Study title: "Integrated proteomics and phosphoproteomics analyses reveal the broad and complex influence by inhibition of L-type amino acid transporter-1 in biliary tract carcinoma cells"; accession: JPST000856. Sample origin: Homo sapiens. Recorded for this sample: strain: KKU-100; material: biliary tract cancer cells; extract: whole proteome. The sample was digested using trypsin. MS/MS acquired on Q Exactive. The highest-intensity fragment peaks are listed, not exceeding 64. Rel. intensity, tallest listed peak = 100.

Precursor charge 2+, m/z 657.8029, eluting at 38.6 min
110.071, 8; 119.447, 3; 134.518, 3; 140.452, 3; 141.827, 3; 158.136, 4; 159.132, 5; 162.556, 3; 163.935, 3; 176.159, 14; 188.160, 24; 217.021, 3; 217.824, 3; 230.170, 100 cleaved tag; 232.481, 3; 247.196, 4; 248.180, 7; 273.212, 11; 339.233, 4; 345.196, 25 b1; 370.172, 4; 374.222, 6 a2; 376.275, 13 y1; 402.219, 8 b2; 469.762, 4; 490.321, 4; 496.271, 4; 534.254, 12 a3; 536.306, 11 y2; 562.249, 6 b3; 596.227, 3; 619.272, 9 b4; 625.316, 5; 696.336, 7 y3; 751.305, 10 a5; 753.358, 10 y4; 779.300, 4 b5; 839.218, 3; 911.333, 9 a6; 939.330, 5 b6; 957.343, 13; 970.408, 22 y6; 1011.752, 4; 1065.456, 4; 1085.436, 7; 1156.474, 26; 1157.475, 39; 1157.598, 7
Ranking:
  [TMT6plex]-DGC[Carbamidomethyl]GC[Carbamidomethyl]C[Carbamidomethyl]K[TMT6plex], probability 99%
Chemical formula: C45[13C]8H89N13[15N]2O17S3
Calculated monoisotopic mass: 1313.5932 Da
Error: -1.5 ppm
Bond coverage: 6 of 6